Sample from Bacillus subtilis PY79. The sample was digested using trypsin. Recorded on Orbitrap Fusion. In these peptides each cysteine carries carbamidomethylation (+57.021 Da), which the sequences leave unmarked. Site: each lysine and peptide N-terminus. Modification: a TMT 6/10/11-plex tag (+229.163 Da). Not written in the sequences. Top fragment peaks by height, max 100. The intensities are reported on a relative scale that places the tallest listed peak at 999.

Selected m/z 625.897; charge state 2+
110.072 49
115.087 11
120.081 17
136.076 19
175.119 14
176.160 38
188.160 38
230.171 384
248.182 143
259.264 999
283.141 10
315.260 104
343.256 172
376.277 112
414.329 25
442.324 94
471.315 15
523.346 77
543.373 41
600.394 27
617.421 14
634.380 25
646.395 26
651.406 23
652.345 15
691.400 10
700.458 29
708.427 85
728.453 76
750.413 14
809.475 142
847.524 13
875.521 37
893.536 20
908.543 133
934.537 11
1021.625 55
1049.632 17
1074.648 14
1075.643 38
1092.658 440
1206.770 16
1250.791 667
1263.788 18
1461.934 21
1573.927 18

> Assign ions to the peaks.
* 376.277 = y1
* 523.346 = y2
* 651.406 = y3
* 708.427 = y4
* 809.475 = y5
* 908.543 = y6
* 343.256 = b1
* 442.324 = b2
* 543.373 = b3
* 600.394 = b4
* 728.453 = b5
* 875.521 = b6
* 634.380 = y3-17
* 691.400 = y4-17
* 315.260 = a1
* 414.329 = a2
* 700.458 = a5
* 847.524 = a6
* 1250.791 = p
* 120.081 = imm. F
* 230.171 = tag ion

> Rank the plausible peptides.
#1 LVTGQFK - high, 99%

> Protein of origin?
Regulator of sigma-W protease RasP (rasP, O31754), residues 318 to 324.

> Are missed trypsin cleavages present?
Missed cleavages: none.